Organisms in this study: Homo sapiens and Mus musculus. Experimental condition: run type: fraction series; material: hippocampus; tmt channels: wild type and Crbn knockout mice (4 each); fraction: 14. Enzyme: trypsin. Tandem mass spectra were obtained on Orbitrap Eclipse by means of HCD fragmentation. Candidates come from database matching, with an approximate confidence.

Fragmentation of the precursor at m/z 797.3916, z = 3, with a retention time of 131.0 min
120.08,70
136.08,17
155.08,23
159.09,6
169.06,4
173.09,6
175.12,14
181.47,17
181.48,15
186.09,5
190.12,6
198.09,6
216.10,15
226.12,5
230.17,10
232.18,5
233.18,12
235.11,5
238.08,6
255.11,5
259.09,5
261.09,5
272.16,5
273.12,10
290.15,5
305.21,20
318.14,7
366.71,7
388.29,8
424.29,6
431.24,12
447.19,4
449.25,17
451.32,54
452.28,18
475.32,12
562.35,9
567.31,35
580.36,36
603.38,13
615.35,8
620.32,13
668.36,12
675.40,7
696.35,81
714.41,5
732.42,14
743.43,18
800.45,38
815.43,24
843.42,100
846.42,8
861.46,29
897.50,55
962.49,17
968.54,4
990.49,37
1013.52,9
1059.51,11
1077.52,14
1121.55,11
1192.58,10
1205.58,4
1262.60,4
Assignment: (tmtpro)-FDEFFSQGC(cam)APGYEK(tmtpro), high, 99%
Theoretical neutral mass: 2389.1546 Da; Mass error: -0.7 ppm; Bond coverage: 14 of 14; Residues whose order the peaks leave open: none
Fragment matches:
ion	m/z
imm F	120.08
imm Y	136.08
internal PG	155.08
internal QG	186.09
internal SQ-H2O	198.09
internal SQ	216.10
internal APG	226.12
internal FS	235.11
internal SQG-H2O	255.11
internal SQG	273.12
whole tag	305.21
internal PGY	318.14
a1	424.29
internal PGYE	447.19
y5^2+	449.25
y1	451.32
b1	452.28
y2-H2O	562.35
b2	567.31
y2	580.36
a3	668.36
b3	696.35
y3	743.43
y4	800.45
a4	815.43
b4	843.42
y5	897.50
a5	962.49
y6	968.54
b5	990.49
b6-H2O	1059.51
b6	1077.52
b7	1205.58
b8	1262.60